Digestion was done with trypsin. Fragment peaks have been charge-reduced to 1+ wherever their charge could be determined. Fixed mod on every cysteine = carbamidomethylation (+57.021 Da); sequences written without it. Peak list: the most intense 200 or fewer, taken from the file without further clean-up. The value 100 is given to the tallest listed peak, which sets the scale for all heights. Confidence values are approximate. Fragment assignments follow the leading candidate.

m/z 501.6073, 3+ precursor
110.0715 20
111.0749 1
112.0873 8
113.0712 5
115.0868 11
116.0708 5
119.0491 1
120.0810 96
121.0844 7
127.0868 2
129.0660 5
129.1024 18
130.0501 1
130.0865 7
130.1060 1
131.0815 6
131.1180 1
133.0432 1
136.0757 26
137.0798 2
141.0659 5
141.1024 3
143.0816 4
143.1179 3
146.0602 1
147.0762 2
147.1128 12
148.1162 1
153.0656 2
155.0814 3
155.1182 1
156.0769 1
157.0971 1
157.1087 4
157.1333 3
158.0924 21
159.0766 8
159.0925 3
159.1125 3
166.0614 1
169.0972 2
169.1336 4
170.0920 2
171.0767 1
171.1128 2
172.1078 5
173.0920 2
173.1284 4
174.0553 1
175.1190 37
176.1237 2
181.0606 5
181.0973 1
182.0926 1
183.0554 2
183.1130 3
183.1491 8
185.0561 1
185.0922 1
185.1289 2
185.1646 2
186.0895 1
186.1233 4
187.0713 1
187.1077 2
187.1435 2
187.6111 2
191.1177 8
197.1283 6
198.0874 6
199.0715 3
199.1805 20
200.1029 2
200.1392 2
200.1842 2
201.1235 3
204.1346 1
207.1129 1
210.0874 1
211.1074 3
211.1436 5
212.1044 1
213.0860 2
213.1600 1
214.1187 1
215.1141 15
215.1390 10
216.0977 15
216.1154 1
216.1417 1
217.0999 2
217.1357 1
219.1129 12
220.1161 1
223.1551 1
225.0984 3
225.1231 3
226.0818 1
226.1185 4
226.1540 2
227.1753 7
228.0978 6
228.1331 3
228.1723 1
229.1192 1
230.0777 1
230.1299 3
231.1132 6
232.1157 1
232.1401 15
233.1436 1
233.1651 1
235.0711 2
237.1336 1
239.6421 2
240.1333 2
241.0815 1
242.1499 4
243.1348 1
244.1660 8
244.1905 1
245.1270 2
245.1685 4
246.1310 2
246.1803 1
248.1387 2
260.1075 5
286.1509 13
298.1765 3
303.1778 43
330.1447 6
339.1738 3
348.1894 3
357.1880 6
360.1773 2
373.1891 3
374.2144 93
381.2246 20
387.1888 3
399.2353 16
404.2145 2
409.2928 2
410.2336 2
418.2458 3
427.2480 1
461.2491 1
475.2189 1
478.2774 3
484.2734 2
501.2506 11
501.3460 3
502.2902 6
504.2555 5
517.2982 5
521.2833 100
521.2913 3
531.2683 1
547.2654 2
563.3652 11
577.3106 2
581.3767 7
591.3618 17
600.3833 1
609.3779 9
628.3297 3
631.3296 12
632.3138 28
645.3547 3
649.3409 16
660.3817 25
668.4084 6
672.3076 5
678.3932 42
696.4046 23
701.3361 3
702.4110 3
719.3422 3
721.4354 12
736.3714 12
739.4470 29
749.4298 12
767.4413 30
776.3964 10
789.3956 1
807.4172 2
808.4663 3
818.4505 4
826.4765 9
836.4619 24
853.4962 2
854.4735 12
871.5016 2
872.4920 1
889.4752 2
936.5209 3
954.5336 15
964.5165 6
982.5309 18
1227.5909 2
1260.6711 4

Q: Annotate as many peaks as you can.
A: 175.1190 is y1 +R, 232.1401 is y2 +G, 303.1778 is y3 +A, 374.2144 is y4 +A, 521.2833 is y5 +F, 649.3409 is y6 +Q, 736.3714 is y7 +S, 807.4172 is y8 +A, 1260.6711 is y12, 243.1348 is b2 +EL, 399.2353 is b3 +R, 609.3779 is b5 +PL, 696.4046 is b6 +S, 767.4413 is b7 +A, 854.4735 is b8 +S, 982.5309 is b9 +Q, 157.1087 is y1-H2O, 158.0924 is y1-NH3, 215.1141 is y2-NH3, 286.1509 is y3-NH3, 357.1880 is y4-NH3, 504.2555 is y5-NH3, 632.3138 is y6-NH3, 719.3422 is y7-NH3, 360.1773 is y7-NH3++, 789.3956 is y8-H2O, 225.1231 is b2-H2O, 381.2246 is b3-H2O, 191.1177 is b3-H2O++, 478.2774 is b4-H2O, 239.6421 is b4-H2O++, 240.1333 is b4-NH3++, 591.3618 is b5-H2O, 678.3932 is b6-H2O, 749.4298 is b7-H2O, 836.4619 is b8-H2O, 964.5165 is b9-H2O, 215.1390 is a2, 581.3767 is a5, 668.4084 is a6, 739.4470 is a7, 826.4765 is a8, 954.5336 is a9, 115.0868 is int. AA-CO, 129.0660 is int. AG, 131.0815 is int. SA-CO, 141.0659 is int. SA-H2O, 143.0816 is int. AA, 159.0766 is int. SA, 173.1284 is int. LS-CO, 183.1130 is int. LS-H2O, 183.1491 is int. PL-CO, 198.0874 is int. SQ-H2O, 200.1029 is int. AAG, 201.1235 is int. LS, 211.1436 is int. PL, 216.0977 is int. SQ, 219.1129 is int. FA, 298.1765 is int. PLS, 112.0873 is R-NH3 immonium, 120.0810 is F immonium, 121.0844 is F immonium 13C, 176.1237 is y1 13C, 216.1154 is y2-NH3 13C, 216.1417 is a2 13C, 217.0999 is int. SQ 13C, 220.1161 is int. FA 13C, 233.1436 is y2 13C

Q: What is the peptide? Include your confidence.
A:
1. ELRPLSASQFAAGR (confidence 0.99)

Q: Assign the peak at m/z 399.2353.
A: Identity of m/z 399.2353: b3 - the first 3 residues (ELR), charge 1+.

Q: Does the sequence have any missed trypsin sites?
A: Missed cleavages: none.

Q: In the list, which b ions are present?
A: b2, b3, b5, b6, b7, b8 and b9.